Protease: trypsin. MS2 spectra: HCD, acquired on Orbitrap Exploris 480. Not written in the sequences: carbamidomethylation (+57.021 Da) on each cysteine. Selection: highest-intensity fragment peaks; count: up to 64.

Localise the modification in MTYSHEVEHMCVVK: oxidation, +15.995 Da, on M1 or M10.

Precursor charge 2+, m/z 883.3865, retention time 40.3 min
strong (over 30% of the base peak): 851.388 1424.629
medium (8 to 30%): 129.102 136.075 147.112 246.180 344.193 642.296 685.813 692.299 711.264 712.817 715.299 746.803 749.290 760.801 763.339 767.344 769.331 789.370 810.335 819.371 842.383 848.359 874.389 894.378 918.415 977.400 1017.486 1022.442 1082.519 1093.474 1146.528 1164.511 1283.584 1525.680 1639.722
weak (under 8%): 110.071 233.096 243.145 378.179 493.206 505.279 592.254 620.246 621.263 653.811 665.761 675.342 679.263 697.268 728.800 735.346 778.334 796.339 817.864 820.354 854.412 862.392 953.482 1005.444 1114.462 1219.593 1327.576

Putting the modification on M10 matches b6 at 749.290, y12 2+ at 767.344 and y9 at 1146.528; putting it on M1 does not. The modified site is M10, giving MTYSHEVEHM[Oxidation]CVVK.

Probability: 99%
Peak labels: 110.071 Imm-H | 129.102 y1-H2O | 136.075 Imm-Y | 147.112 y1 | 233.096 b2 | 246.180 y2 | 505.279 y4 | 592.254 a5 | 620.246 b5 | 642.296 y10 2+ | 653.811 y11-CH4SO 2+ | 685.813 y11 2+ | 711.264 b11 2+ | 735.346 y12-CH4SO 2+ | 749.290 b6 | 760.801 b12 2+ | 767.344 y12 2+ | 789.370 y6 | 810.335 b13 2+ | 817.864 y13 2+ | 848.359 b7 | 851.388 p-CH4SO 2+ | 854.412 y7-CH4SO | 874.389 p-H2O 2+ | 918.415 y7 | 953.482 y8-CH4SO | 977.400 b8 | 1017.486 y8 | 1114.462 b9 | 1146.528 y9 | 1219.593 y10-CH4SO | 1283.584 y10